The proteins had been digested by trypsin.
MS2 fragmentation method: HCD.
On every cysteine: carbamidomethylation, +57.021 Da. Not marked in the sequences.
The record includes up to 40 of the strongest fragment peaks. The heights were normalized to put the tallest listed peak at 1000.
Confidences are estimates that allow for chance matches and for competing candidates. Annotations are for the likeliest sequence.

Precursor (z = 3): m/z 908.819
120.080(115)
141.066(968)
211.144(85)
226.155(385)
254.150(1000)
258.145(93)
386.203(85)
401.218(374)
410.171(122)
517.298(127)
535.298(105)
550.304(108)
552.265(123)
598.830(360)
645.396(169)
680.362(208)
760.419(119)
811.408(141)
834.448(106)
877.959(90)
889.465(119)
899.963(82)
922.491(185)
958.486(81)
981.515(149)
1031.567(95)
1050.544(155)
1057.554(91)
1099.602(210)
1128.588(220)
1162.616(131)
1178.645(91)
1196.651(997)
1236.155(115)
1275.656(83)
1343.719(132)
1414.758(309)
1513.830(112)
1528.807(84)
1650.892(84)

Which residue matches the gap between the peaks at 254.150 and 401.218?
The spacing comes out at 147.068. That corresponds to phenylalanine (F), residue mass 147.068.

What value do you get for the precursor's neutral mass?
From (m/z − 1.00728) × 3 we get 2723.435 Da.

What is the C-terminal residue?
Lysine, symbol K.

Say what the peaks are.
* 517.298 = y4
* 645.396 = y5 +K
* 760.419 = y6 +D
* 889.465 = y7 +E
* 1099.602 = y9 +PL
* 550.304 = y9(2+)
* 1196.651 = y10 +P
* 598.830 = y10(2+)
* 1343.719 = y11 +F
* 1414.758 = y12 +A
* 1513.830 = y13 +V
* 1650.892 = y14 +H
* 1031.567 = y18(2+)
* 1162.616 = y20(2+) +FD
* 1236.155 = y21(2+) +F
* 141.066 = b1 +(+43.01)-P
* 254.150 = b2 +L
* 401.218 = b3 +F
* 1528.807 = b13
* 258.145 = y2-17
* 386.203 = y3-18
* 1178.645 = y10-18
* 226.155 = a2
* 211.144 = internal PL
* 410.171 = internal FFD
* 552.265 = internal PPLED
* 680.362 = internal PPLEDK
* 120.080 = imm F

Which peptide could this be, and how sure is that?
1) (+43.01)-PLFFDLALNHVAFPPLEDKLEQK: almost certain